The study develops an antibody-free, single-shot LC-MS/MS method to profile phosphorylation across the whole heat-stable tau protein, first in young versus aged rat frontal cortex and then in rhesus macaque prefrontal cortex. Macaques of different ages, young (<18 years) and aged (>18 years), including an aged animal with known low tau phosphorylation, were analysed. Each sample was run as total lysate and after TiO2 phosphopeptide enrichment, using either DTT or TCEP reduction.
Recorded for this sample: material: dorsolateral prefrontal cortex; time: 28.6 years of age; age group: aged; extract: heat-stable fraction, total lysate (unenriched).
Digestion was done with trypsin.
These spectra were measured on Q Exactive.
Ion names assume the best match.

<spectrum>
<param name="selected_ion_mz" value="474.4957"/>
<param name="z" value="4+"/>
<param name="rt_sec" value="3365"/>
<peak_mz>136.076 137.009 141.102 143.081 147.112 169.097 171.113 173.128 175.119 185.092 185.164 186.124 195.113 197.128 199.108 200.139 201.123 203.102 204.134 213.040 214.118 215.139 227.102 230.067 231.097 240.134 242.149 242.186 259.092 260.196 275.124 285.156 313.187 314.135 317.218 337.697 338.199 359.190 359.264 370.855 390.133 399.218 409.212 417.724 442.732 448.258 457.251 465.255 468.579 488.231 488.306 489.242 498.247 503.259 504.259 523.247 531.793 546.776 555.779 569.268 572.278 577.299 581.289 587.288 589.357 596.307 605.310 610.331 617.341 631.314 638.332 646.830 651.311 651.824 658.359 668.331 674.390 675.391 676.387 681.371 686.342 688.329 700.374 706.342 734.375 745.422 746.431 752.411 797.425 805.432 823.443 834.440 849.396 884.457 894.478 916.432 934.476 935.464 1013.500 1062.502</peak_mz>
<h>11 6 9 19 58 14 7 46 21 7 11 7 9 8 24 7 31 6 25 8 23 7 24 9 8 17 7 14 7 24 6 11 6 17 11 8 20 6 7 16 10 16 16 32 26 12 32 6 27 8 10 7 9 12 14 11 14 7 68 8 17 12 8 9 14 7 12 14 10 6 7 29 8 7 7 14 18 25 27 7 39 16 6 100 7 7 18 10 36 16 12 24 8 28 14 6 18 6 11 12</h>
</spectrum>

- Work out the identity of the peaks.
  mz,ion
175.119,y1
457.251,y4
572.278,y5
700.374,y6
797.425,y7
399.218,y7^2
884.457,y8
442.732,y8^2
1013.500,y9
555.779,y10^2
370.855,y10^3
605.310,y11^2
200.139,b2
686.342,b7
498.247,y9-H2O^2
546.776,y10-H2O^2
596.307,y11-H2O^2
569.268,b6-H2O
668.331,b7-H2O
313.187,int. SPK
314.135,int. PES

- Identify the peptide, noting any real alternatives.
  1) AKDQGSVVPESPKDQGPR	confident, 99%

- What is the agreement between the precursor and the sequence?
  m/z (calc) = 474.4959; error = -0.4 ppm.